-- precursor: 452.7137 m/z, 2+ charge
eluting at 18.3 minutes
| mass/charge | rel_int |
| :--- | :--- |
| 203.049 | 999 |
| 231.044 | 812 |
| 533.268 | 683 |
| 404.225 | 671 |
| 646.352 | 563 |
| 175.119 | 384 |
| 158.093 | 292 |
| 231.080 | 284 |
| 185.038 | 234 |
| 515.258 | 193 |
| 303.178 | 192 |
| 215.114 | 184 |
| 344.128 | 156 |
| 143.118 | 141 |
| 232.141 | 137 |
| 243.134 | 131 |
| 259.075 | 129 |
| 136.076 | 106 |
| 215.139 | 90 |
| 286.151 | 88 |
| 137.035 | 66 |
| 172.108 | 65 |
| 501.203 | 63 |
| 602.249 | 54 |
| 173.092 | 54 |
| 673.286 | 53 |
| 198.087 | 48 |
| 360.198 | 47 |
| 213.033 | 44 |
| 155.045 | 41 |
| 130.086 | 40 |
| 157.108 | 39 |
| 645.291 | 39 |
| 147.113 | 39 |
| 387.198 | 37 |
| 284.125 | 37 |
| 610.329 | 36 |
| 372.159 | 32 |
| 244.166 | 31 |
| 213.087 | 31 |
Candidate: M(+15.99)E(-18.01)LETAGR (prob. 90%)
PTMs: oxidation on M1 and dehydration on E2
Mass error: +0.9 ppm
Explained intensity: 60%
Residues whose order the peaks leave open: M1-E2
Assignments: 157.108: y1-H2O; 158.093: y1-NH3; 173.092: internal TA; 175.119: y1; 215.114: y2-NH3; 215.139: internal LE-CO; 231.080: a2; 232.141: y2; 243.134: internal LE; 259.075: b2; 286.151: y3-NH3; 303.178: y3; 372.159: b3; 387.198: y4-NH3; 404.225: y4; 501.203: b4; 515.258: y5-H2O; 533.268: y5; 602.249: b5; 645.291: a6; 646.352: y6; 673.286: b6

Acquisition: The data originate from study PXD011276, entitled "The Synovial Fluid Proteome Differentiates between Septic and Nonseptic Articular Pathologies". Biological source: Equus caballus. Enzymatic digestion was performed using trypsin. Spectra were acquired on Q Exactive.